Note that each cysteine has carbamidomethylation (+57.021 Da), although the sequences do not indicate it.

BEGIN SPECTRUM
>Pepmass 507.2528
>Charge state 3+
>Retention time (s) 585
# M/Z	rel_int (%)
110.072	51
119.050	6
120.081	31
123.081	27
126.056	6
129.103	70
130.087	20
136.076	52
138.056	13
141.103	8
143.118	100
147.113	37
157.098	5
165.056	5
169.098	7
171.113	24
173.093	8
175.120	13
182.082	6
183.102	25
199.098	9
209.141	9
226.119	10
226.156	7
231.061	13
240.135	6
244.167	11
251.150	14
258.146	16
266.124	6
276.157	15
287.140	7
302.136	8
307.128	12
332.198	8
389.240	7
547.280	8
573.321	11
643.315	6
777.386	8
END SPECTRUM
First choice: AVDDANKQM[Oxidation]AALEK
Certainty: 90%
Chemical formula: C62H106N18O24S | Calculated monoisotopic mass: 1518.7348 Da | Precursor mass error: +1.2 ppm | Intensity explained: 41% | Backbone bonds with an ion: 4 of 13 | Protein: OmpA-like domain-containing protein (NITMOv2_2507, A0A0K2GD97) | Protein positions: 151-164 | Protein's organism: Nitrospira moscoviensis | Residues the ladder does not order: A1-V2, D3-A11
Fragment annotation:
- 129.103: y1-H2O+
- 130.087: y1-NH3+
- 143.118: a2+
- 147.113: y1+
- 171.113: b2+
- 258.146: a3+
- 276.157: y2+
- 389.240: y3+

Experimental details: Sample origin: Nitrospira moscoviensis. Sample conditions: strain: M-1; genome: NZ_CP011801.1; material: cells; medium: NOB mineral salts medium with nitrite; setting: membrane bioreactor, steady state; extract: membrane protein fraction (DDM solubilised). Digestion was done with trypsin. Acquisition instrument: Q Exactive.